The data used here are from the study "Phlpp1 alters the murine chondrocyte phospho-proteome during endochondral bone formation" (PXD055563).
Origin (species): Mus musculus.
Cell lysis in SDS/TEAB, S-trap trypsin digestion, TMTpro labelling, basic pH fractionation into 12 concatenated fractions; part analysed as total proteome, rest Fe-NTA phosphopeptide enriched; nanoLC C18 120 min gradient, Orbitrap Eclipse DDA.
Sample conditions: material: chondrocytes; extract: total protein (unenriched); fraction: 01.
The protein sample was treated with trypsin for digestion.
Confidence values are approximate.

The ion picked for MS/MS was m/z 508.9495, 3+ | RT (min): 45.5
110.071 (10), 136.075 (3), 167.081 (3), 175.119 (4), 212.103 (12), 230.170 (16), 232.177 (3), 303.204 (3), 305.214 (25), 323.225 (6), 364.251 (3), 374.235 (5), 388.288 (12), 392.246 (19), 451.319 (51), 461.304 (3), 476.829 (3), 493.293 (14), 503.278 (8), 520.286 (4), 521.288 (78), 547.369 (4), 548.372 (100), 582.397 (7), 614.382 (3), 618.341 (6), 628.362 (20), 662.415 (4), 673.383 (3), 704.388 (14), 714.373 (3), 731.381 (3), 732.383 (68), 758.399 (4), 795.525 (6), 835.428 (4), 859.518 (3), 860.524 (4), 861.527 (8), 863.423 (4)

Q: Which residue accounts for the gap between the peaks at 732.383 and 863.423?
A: Taking the difference yields 131.040, in agreement with methionine (M), residue mass 131.040.

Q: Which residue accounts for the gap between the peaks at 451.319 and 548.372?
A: The gap amounts to 97.053; the matching residue is proline (P) at residue mass 97.053.

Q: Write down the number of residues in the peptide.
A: The peptide is 8 residues long.

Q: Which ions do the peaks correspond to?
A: 451.32 = y1; 548.37 = y2; 662.42 = y3; 392.25 = b1; 521.29 = b2; 618.34 = b3; 732.38 = b4; 863.42 = b5; 714.37 = b4-H2O; 364.25 = a1; 493.29 = a2; 704.39 = a4; 835.43 = a5; 503.28 = precursor-NH3+++; 212.10 = PN internal; 305.21 = whole tag

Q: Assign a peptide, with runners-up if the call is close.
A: [+304.2071]-SEPNMNPK[+304.2071]
Est. probability: 99%

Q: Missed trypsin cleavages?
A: Zero missed sites.

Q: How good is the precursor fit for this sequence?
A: The calculated m/z equals 508.9494; accordingly, the error equals +0.2 ppm.

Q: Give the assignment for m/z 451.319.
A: Ion: y1. m/z: 451.319. Corresponds to the last residue (K), charge 1+.

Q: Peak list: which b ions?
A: b1, b2, b3, b4 and b5.